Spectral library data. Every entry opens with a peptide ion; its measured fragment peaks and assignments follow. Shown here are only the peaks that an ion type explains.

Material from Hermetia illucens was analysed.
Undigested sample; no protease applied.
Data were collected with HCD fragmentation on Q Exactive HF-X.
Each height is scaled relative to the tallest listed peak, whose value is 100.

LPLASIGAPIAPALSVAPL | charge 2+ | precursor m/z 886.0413
183.150, int 12 a2
211.144, int 12 b2
229.155, int 100 y2
240.134, int 8 internal APA
268.165, int 4 internal VAP
282.181, int 30 y3-H2O
300.192, int 15 y3
324.229, int 3 b3
339.202, int 4 internal IGAP
353.218, int 10 internal APIA
369.212, int 7 internal PLAS
395.265, int 3 b4
450.274, int 7 internal PIAPA
539.319, int 8 internal PLASIG
563.354, int 5 internal PIAPAL
634.392, int 4 b7-H2O
705.426, int 6 b8-H2O
723.443, int 11 b8
820.489, int 5 b9
933.581, int 8 b10
1004.616, int 30 b11
1172.706, int 6 b13
Match confidence: 95%
Other possibilities: LPLASGIAPIAPALSVAPL 5%

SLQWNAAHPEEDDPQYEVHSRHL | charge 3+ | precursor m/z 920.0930
201.123, int 36 b2
226.119, int 25 internal PQ
235.119, int 10 internal HP
269.162, int 15 y2
325.181, int 15 y5^2+
329.183, int 39 b3
394.182, int 14 internal NAAH
512.294, int 37 y4
515.260, int 10 b4
520.766, int 12 y8^2+
586.199, int 31 internal PEEDD
633.324, int 98 y10^2+
649.354, int 65 y5
690.843, int 9 y11^2+
700.345, int 12 b6
748.426, int 43 y6
754.353, int 10 b7-NH3
877.468, int 44 y7
880.443, int 18 a8
908.438, int 36 b8
914.419, int 10 precursor-NH3^3+
925.921, int 67 y15^2+
985.443, int 15 y16-H2O^2+
994.450, int 26 y16^2+
1029.967, int 12 y17^2+
1040.529, int 49 y8
1065.486, int 16 y18^2+
1122.512, int 24 y19^2+
1215.554, int 28 y20^2+
1265.644, int 100 y10
1271.073, int 11 y21-NH3^2+
1380.686, int 26 y11
1476.599, int 10 b13-NH3
1493.627, int 53 b13
1850.848, int 31 y15
Match confidence: 99%

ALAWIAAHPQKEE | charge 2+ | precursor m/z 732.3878
101.071, int 17 imm. Q
102.055, int 18 imm. E
110.072, int 78 imm. H
157.134, int 65 a2
159.092, int 100 imm. W
185.129, int 91 b2
256.165, int 47 b3
259.095, int 18 y2-H2O
354.213, int 15 internal PQK
371.209, int 19 internal LAW
405.199, int 32 y3
414.248, int 28 a4
442.244, int 43 b4
483.257, int 15 internal PQKE
630.312, int 94 y5
640.328, int 13 y11^2+
767.373, int 16 y6
838.402, int 13 y7
909.444, int 61 y8
1022.536, int 50 y9
1208.594, int 17 y10
1279.622, int 15 y11
Match confidence: 99%

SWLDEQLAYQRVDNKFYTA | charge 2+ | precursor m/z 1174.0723
191.102, int 7 y2
243.145, int 7 internal NK
246.124, int 44 a2
265.118, int 8 internal YT
274.119, int 100 b2
283.145, int 8 internal FY-CO
311.138, int 7 internal FY
373.136, int 11 internal DEQ
387.202, int 17 b3
486.219, int 14 internal LDEQ
502.229, int 15 b4
613.265, int 7 b5-H2O
629.332, int 9 y5
631.271, int 13 b5
743.378, int 14 y6
759.331, int 12 b6
854.409, int 7 b7-H2O
872.422, int 12 b7
923.466, int 10 y15^2+
943.458, int 8 b8
988.491, int 28 b16-H2O^2+
997.496, int 40 b16^2+
1079.030, int 15 b17^2+
1113.572, int 12 y9
1165.579, int 14 precursor-NH3^2+
1241.626, int 15 y10
1386.679, int 10 y11-H2O
1390.672, int 13 b11
1404.691, int 28 y11
1475.734, int 42 y12
1489.759, int 10 b12
1588.807, int 21 y13
1604.772, int 32 b13
1716.868, int 11 y14
1718.823, int 14 b14
1845.938, int 7 y15
1846.903, int 13 b15
1960.954, int 13 y16
Match confidence: 99%

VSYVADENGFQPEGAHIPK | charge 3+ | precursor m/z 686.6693
147.113, int 6 y1
159.113, int 24 a2
169.100, int 5 b2-H2O
187.108, int 21 b2
226.155, int 9 y2-H2O
244.166, int 83 y2
266.127, int 6 internal GAH
319.141, int 8 internal NGF
332.162, int 46 b3-H2O
350.171, int 26 b3
379.208, int 9 internal GAHI
424.734, int 13 y8^2+
480.257, int 7 y9-NH3^2+
492.220, int 44 internal PEGAH
605.305, int 70 internal PEGAHI
622.369, int 12 y6
848.465, int 100 y8
935.414, int 6 b9
959.496, int 16 y9-NH3
976.525, int 8 y9
1123.597, int 7 y10
Match confidence: 99%